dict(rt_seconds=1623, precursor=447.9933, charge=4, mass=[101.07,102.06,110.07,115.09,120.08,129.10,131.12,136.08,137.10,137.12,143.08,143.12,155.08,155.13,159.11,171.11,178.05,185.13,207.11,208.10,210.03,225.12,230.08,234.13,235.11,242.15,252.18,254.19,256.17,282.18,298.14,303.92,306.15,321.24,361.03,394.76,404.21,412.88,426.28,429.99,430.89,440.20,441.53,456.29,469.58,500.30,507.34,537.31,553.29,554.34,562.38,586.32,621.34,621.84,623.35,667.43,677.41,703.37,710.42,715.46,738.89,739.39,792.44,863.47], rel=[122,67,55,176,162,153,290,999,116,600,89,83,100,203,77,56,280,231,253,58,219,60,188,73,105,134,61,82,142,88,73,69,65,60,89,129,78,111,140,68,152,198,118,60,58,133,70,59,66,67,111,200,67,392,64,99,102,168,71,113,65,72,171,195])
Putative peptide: LQAAYAGDK[+8.0142]ADDIQK[+8.0142]R[+10.0083]
Probability: 99%
Formula: C57[13C]18H123N15[15N]8O26; Mass error: +3.6 ppm; Explained intensity: 36%
Fragment annotation: {"101.07": "Q immonium", "136.08": "Y immonium", "185.13": "y1", "225.12": "b2-17", "242.15": "b2", "306.15": "internal AAY", "321.24": "y2", "500.30": "y8^2", "562.38": "y4", "586.32": "y10^2", "621.84": "y11^2", "677.41": "y5", "703.37": "y12^2", "738.89": "y13^2", "739.39": "y13^2 M+1", "792.44": "y6", "863.47": "y7"}

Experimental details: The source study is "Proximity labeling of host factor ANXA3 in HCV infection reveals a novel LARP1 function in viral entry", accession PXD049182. Sample conditions: organism: Homo sapiens; hepatitis C virus; strain: Huh7.5; material: cell lysate streptavidin pull-down; extract: biotinylated proteins, streptavidin enrichment, in-gel trypsin digest. Enzyme: trypsin. Instrument = Q Exactive; fragmentation = HCD.